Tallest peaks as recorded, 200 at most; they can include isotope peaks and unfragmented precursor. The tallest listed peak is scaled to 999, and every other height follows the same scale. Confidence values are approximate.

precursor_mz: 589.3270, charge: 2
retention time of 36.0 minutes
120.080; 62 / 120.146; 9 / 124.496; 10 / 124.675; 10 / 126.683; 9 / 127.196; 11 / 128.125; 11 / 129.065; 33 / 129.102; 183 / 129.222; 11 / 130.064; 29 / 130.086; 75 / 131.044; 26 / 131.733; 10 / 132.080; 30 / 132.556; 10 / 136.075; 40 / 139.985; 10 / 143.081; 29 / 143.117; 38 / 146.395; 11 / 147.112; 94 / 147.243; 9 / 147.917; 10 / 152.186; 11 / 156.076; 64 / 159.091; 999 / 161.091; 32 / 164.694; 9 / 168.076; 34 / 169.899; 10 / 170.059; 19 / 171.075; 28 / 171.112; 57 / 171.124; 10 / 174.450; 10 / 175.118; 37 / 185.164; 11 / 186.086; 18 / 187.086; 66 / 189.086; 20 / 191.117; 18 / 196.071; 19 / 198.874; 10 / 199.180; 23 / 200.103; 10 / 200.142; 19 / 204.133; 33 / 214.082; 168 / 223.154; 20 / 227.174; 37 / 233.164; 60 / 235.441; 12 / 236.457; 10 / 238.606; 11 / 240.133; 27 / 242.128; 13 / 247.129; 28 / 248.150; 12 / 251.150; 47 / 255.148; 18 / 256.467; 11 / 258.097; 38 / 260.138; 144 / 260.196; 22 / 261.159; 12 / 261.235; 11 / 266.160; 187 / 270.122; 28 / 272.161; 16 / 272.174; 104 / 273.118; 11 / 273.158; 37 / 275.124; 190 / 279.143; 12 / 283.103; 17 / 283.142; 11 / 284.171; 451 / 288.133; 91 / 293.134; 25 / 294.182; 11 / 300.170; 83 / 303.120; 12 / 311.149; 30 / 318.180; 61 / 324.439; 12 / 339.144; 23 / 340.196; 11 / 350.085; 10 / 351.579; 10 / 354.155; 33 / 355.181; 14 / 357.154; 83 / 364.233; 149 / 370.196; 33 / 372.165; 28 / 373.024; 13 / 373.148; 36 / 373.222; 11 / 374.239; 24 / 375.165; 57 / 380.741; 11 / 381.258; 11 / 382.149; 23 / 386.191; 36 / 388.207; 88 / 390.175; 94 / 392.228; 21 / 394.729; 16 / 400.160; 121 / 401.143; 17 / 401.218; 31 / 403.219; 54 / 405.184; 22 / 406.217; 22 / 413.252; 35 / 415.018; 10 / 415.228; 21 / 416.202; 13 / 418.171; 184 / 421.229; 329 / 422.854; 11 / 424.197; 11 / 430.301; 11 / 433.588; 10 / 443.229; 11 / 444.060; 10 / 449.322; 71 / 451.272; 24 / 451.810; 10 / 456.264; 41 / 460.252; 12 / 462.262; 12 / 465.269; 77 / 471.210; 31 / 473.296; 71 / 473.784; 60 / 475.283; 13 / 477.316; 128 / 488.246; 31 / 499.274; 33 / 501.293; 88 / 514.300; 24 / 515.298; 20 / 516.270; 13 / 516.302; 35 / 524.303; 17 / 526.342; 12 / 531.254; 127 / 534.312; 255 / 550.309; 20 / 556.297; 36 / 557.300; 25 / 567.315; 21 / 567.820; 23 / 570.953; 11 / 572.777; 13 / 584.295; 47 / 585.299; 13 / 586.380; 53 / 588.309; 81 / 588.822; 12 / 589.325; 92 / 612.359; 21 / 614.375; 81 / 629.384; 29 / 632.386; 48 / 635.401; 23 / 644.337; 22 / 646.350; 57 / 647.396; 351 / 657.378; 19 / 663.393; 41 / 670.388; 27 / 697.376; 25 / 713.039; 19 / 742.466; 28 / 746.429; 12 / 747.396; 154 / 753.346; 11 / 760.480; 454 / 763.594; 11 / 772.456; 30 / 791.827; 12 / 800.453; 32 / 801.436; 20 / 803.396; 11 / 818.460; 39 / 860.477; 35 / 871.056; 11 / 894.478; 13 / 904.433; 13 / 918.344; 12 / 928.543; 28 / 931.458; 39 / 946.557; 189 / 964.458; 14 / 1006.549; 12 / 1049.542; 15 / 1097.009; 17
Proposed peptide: (carb)-STWLILHHK
Confidence: 99%
Intensity explained: 61% | Bond coverage: 8 of 8 | Order taken from the database: none
Ions assigned:
immonium W: 159.09
y6: 760.48
y2: 284.17
y5: 647.40
y3: 421.23
y4: 534.31
int HH: 275.12
y7: 946.56
y2-H2O: 266.16
b3: 418.17
y1-H2O: 129.10
b2-H2O: 214.08
int ILH: 364.23
int TW-CO: 260.14
int LILH: 477.32
b4: 531.25
b3-H2O: 400.16
int WL-CO: 272.17
a3: 390.18
y1: 147.11
precursor++: 589.33
int TW: 288.13
int LHH: 388.21
int ILHH: 501.29
int WL: 300.17
y7-NH3++: 465.27
y1-NH3: 130.09
y7++: 473.78
y3-H2O: 403.22
int LH: 251.15
int LI: 227.17
y4-H2O: 516.30
int WLI: 413.25
int TWL: 401.22
int TW-H2O: 270.12
int HH-CO: 247.13
b1: 131.04
int TWLI: 514.30
int LI-CO: 199.18
b5: 644.34
int LH-CO: 223.15
y8++: 524.30
b7: 894.48
b8++: 516.27
y6++: 380.74

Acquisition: This one is from Homo sapiens. The protein sample was treated with trypsin for digestion. Fragmentation type: HCD.